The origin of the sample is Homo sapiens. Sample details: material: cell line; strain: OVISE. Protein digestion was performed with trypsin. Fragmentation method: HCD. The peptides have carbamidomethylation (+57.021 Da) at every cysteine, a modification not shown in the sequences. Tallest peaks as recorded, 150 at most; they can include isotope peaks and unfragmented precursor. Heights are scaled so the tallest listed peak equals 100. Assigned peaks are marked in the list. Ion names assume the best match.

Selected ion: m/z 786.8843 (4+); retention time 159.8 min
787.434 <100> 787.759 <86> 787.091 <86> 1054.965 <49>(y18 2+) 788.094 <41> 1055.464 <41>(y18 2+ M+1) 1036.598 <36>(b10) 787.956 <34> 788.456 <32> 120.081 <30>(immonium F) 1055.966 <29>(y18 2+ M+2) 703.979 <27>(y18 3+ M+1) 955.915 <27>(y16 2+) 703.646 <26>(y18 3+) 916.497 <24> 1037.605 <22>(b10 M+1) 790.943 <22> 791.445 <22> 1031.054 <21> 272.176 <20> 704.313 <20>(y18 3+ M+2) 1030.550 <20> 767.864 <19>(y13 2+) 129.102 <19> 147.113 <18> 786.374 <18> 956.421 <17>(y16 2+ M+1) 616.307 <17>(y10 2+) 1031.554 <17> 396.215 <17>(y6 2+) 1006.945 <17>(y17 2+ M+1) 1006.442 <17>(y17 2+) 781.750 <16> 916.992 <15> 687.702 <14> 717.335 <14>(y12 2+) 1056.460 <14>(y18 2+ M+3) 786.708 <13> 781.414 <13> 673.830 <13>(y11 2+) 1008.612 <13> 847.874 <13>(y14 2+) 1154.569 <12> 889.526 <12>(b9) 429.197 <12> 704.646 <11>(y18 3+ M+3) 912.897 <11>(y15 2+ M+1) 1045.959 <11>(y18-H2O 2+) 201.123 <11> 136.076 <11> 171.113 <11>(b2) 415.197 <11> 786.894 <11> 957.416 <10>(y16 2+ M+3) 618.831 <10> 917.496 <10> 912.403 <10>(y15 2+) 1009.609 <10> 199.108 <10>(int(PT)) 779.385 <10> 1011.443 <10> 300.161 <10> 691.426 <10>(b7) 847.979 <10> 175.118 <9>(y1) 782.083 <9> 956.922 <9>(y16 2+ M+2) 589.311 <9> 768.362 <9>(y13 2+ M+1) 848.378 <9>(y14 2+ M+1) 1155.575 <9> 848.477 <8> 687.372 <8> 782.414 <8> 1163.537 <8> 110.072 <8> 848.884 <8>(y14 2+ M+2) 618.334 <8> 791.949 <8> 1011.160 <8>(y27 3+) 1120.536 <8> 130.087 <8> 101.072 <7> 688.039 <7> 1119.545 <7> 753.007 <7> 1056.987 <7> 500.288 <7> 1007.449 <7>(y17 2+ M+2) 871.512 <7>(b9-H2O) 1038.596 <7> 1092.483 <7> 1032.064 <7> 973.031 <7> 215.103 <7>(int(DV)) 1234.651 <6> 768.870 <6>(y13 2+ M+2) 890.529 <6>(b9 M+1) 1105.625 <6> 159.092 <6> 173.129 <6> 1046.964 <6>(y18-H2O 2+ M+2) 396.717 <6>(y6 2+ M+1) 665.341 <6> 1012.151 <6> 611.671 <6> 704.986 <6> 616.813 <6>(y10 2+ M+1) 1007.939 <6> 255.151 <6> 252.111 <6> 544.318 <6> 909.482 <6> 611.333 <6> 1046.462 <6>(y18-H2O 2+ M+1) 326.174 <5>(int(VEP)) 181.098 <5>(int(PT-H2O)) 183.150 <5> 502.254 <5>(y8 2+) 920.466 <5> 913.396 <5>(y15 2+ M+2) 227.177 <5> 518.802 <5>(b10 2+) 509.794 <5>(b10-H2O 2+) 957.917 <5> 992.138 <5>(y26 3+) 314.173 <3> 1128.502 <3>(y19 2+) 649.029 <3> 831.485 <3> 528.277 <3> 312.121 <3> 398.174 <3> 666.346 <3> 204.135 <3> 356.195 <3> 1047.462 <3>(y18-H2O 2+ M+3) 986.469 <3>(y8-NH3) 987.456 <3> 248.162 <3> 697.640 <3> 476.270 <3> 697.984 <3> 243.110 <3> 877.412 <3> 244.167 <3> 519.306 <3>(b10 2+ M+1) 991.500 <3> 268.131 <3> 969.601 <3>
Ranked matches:
1. LGPGRPLPTFPTSECTSDVEPDTREMVR | 99%
Modified residues: only the fixed ones | Precursor error: +2.1 ppm | Intensity explained: 39% | Bonds covered: 16 of 27 | Protein match: ATP-dependent RNA helicase DDX54 (DDX54, Q8TDD1)